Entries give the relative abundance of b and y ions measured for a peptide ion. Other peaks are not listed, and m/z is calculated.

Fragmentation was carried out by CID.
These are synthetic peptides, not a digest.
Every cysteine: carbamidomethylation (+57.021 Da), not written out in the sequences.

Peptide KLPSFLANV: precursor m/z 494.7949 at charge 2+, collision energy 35
[213.64, 3] = b4²⁺, [232.13, 44] = y2, [242.19, 48] = b2, [303.17, 22] = y3
[339.24, 5] = b3, [343.72, 3] = b6²⁺, [379.23, 13] = b7²⁺, [416.25, 31] = y4
[426.27, 11] = b4, [436.26, 93] = b8²⁺, [563.32, 10] = y5, [573.34, 38] = b5
[650.35, 8] = y6, [686.42, 52] = b6, [747.40, 100] = y7, [757.46, 86] = b7
[871.50, 45] = b8

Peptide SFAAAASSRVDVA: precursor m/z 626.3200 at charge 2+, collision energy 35
[189.12, 2] = y2, [304.15, 2] = y3, [377.18, 2] = b4, [403.22, 4] = y4
[425.21, 2] = b9²⁺, [448.22, 3] = b5, [474.75, 3] = b10²⁺, [519.26, 4] = b6
[532.26, 25] = b11²⁺, [559.32, 6] = y5, [581.80, 100] = b12²⁺, [606.29, 4] = b7
[646.35, 5] = y6, [693.32, 1] = b8, [733.38, 8] = y7, [804.42, 7] = y8
[849.42, 12] = b9, [875.46, 4] = y9, [946.50, 1] = y10, [948.49, 15] = b10
[1063.52, 20] = b11

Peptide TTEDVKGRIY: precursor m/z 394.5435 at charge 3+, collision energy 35
[203.10, 5] = b2, [318.70, 1] = y5²⁺, [368.23, 100] = y6²⁺, [425.74, 1] = y7²⁺
[447.17, 15] = b4, [490.26, 27] = y8²⁺, [508.29, 3] = y4, [540.79, 19] = y9²⁺
[546.24, 7] = b5

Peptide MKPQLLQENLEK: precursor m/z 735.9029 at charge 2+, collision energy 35
[260.14, 5] = b2, [503.28, 4] = y4, [598.34, 4] = b5, [606.34, 100] = y10²⁺
[632.33, 3] = y5, [662.85, 1] = b11²⁺, [670.38, 4] = y11²⁺, [711.42, 4] = b6
[760.38, 6] = y6, [839.48, 2] = b7, [873.47, 12] = y7, [968.52, 4] = b8
[986.55, 9] = y8, [1114.61, 2] = y9, [1195.65, 3] = b10, [1211.66, 63] = y10
[1324.69, 4] = b11

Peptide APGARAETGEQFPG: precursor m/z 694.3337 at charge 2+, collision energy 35
[320.16, 10] = y3, [448.22, 2] = y4, [453.26, 4] = b5, [470.73, 1] = b10²⁺
[524.29, 3] = b6, [534.76, 18] = b11²⁺, [577.26, 2] = y5, [581.78, 3] = y11²⁺
[608.29, 100] = b12²⁺, [610.29, 4] = y12²⁺, [634.28, 4] = y6, [653.34, 10] = b7
[656.82, 18] = b13²⁺, [658.82, 5] = y13²⁺, [735.33, 4] = y7, [754.38, 5] = b8
[811.41, 3] = b9, [935.41, 2] = y9, [940.45, 10] = b10, [1068.51, 25] = b11
[1215.58, 87] = b12, [1219.57, 1] = y12

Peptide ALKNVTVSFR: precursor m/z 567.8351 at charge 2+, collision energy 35
[175.12, 2] = y1, [185.13, 1] = b2, [305.17, 2] = y5²⁺, [313.22, 4] = b3
[314.19, 1] = b6²⁺, [322.19, 4] = y2, [409.22, 18] = y3, [427.27, 15] = b4
[475.77, 100] = y8²⁺, [508.29, 11] = y4, [526.33, 21] = b5, [532.32, 16] = y9²⁺
[609.34, 54] = y5, [627.38, 4] = b6, [708.40, 37] = y6, [726.45, 8] = b7
[813.48, 3] = b8, [822.45, 100] = y7, [950.54, 12] = y8, [960.55, 3] = b9